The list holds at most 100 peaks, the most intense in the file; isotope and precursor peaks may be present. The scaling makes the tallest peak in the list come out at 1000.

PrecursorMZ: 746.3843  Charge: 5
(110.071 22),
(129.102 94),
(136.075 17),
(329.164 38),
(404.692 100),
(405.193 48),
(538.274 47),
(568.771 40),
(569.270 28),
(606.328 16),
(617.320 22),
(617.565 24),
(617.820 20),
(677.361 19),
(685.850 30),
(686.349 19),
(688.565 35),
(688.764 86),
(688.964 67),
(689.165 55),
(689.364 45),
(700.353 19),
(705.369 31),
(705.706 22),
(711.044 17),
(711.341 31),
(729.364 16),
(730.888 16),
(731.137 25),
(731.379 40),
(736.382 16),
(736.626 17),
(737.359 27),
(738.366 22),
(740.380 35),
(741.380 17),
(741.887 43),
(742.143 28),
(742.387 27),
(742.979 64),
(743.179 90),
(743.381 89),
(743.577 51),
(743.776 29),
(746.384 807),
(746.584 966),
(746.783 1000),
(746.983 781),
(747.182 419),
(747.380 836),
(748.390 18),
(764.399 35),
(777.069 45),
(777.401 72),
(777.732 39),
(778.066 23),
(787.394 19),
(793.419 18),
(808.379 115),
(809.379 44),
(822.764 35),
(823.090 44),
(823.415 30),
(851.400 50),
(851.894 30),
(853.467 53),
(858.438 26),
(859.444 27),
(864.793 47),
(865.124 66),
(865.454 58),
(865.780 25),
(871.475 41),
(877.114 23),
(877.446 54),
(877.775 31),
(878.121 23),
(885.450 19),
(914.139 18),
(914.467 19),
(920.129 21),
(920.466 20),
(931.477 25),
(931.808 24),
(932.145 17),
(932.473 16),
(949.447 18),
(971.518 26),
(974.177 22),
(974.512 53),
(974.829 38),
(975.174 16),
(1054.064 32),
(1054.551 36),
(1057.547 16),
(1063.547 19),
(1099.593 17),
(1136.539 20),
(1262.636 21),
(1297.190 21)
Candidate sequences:
1. SSDIRLDALQYHSQPRPGKVETLPCKPC(pam)FSQR - 0.40
2. something unlisted - 0.60
Fragment assignments:
746.78	prec^5 2nd isotope
746.58	prec^5 isotope
746.38	prec^5
746.98	prec^5 3rd isotope
808.38	y6+
404.69	y6++
743.18	prec-NH3^5 isotope
743.38	prec-NH3^5 2nd isotope
688.76	y29^5 isotope
777.40	y20+++ isotope
688.96	y29^5 2nd isotope
865.12	b23+++ isotope
742.98	prec-NH3^5
865.45	b23+++ 2nd isotope
689.17	y29^5 3rd isotope
877.45	y22+++ isotope
974.51	b26+++ isotope
743.58	prec-NH3^5 3rd isotope
405.19	y6++ isotope
864.79	b23+++
777.07	y20+++
809.38	y6+ isotope
568.77	y9++
777.73	y20+++ 2nd isotope
329.16	internal-PCK
822.76	y21+++
688.57	y29^5
705.37	y18+++
877.78	y22+++ 2nd isotope
569.27	y9++ isotope
859.44	b8+ isotope
858.44	b8+
971.52	b9+
931.48	b25+++
931.81	b25+++ isotope
778.07	y20+++ 3rd isotope
877.11	y22+++
705.71	y18+++ isotope
974.18	b26+++
110.07	imm H
1262.64	b11+
1136.54	y9+
787.39	b7+
700.35	b12++
793.42	b21+++
1099.59	b10+
136.08	imm Y
932.15	b25+++ 2nd isotope
932.47	b25+++ 3rd isotope
1057.55	y18++

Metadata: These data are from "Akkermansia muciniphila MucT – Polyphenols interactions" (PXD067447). This sample is of Akkermansia muciniphila ATCC BAA-835 origin. The sample: strain: MucT (ATCC BAA-835); material: cells; medium: basal medium; treatment: vehicle control; time: 12 h. Enzyme: trypsin. Measured on Orbitrap Exploris 480 (HCD).